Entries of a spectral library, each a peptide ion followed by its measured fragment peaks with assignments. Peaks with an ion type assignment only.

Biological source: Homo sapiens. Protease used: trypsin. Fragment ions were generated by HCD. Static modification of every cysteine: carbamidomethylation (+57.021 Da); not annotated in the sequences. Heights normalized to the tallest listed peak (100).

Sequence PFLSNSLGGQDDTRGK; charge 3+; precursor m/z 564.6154
101.071:14 = imm. Q
120.081:26 = imm. F
129.102:25 = y1-H2O
130.086:18 = y1-NH3
147.113:29 = y1
173.129:9 = int LS-CO
201.124:6 = int LS
202.083:8 = int SN
217.133:73 = a2
233.164:18 = int FL-CO
245.129:49 = b2
258.147:14 = int SLG
261.160:12 = int FL
289.115:5 = int SNS
358.217:13 = b3
427.239:9 = b4-H2O
461.282:24 = y4
467.229:10 = y9(2+)
559.296:12 = b5
576.310:20 = y5
624.310:8 = y12(2+)
628.320:15 = b6-H2O
646.318:42 = b6
667.830:11 = y13(2+)
691.335:37 = y6
876.420:33 = y8
916.412:19 = y9-NH3
933.436:100 = y9
Estimated probability: 99%

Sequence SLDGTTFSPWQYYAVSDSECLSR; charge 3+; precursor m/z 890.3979
201.123:6 = b2
207.112:4 = int FS-CO
235.109:5 = int FS
262.150:15 = y2
316.149:5 = b3
412.198:15 = int PWQ
474.220:4 = b5
499.227:6 = int SPWQ
526.736:4 = y9(2+)
535.263:16 = y4
575.263:4 = b6
646.299:4 = y5-H2O
664.311:6 = y5
704.324:6 = b7-H2O
738.324:6 = int PWQYY
751.342:33 = y6
809.363:6 = b8
866.369:29 = y7
935.388:5 = y8-H2O
953.397:100 = y8
1052.461:51 = y9
1123.505:54 = y10
1202.553:6 = b11-H2O
1220.564:11 = b11
1286.568:24 = y11
1365.620:6 = b12-H2O
1366.606:6 = b12-NH3
1383.626:11 = b12
1449.612:20 = y12
Estimated probability: 99%

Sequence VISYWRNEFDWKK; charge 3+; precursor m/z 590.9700
120.081:4 = imm. F
129.102:74 = y1-H2O
130.086:29 = y1-NH3
136.076:11 = imm. Y
147.113:38 = y1
159.092:25 = imm. W
185.165:100 = a2
213.160:20 = b2
275.207:9 = y2
282.182:4 = b3-H2O
300.191:5 = b3
461.287:31 = y3
593.285:5 = int SYWR
770.863:4 = y11-H2O(2+)
771.366:5 = y11-NH3(2+)
771.865:5 = y11-NH3(2+) isotope
779.876:49 = y11(2+)
Estimated probability: 99%

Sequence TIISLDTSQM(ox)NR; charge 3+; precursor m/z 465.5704
101.071:13 = imm. Q
104.053:4 = imm. M
175.119:4 = y1
187.144:100 = a2
215.139:35 = b2
289.162:5 = y2
316.150:5 = int SLD
326.147:5 = y5(2+)
372.200:6 = y3-CH4SO
397.245:5 = b4-H2O
415.255:5 = b4
429.234:8 = int ISLD
436.198:15 = y3
500.258:8 = y4-CH4SO
547.229:4 = y4-NH3
564.256:16 = y4
587.291:8 = y5-CH4SO
651.287:15 = y5
688.338:5 = y6-CH4SO
752.335:9 = y6
803.363:4 = y7-CH4SO
849.351:4 = y7-H2O
867.363:11 = y7
980.447:4 = y8
1003.479:5 = y9-CH4SO
1067.476:5 = y9
Estimated probability: 99%